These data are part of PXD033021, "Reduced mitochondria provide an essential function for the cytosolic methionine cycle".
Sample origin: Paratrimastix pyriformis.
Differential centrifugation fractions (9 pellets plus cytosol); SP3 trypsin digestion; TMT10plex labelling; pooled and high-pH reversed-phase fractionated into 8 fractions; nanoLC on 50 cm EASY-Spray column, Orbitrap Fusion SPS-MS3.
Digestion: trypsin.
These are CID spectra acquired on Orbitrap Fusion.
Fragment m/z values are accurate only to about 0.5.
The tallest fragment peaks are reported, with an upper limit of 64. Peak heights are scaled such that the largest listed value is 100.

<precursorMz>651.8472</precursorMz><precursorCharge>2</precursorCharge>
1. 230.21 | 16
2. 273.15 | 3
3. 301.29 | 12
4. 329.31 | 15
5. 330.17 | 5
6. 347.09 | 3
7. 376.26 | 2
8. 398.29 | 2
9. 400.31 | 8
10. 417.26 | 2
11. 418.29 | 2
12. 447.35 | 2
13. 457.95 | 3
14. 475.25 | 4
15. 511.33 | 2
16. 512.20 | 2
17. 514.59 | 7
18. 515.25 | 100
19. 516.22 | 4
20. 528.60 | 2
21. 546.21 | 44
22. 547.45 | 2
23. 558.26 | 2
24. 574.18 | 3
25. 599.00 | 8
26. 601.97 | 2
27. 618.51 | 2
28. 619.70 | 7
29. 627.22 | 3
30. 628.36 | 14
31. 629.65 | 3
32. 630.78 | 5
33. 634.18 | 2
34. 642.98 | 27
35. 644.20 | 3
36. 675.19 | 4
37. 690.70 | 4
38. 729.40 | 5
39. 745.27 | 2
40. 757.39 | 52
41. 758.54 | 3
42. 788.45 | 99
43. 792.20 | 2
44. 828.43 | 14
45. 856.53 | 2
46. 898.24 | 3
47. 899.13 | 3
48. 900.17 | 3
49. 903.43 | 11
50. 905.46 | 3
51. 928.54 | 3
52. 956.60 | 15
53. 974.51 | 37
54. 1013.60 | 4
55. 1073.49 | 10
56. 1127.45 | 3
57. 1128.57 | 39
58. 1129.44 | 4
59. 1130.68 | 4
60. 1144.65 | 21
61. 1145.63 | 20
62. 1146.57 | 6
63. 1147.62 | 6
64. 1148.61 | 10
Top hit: (+229.16)-VADLEAQGDR
Reliability: near certain, 99%
Not ruled out: nothing close
PTMs: a TMT 6/10/11-plex tag on the N-terminus
Chemical formula: C51[13C]4H92N15[15N]O20
Mass error: +1.5 ppm
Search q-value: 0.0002
From protein: Uncharacterized protein (PAPYR_4969, A0ABQ8UME4)
Protein positions: 840-849
Observed mass: 1301.680 Da
Fragment assignments:
  347.09 y3
  475.25 y4
  546.21 y5
  788.45 y7
  903.43 y8
  974.51 y9
  329.31 b1
  400.31 b2
  515.25 b3
  628.36 b4
  757.39 b5
  828.43 b6
  956.60 b7
  1013.60 b8
  1128.57 b9
  273.15 y2-NH3
  301.29 a1
  729.40 a5
  928.54 a7
  642.98 precursor-H2O++
  516.22 b3 isotope
  758.54 b5 isotope
  1129.44 b9 isotope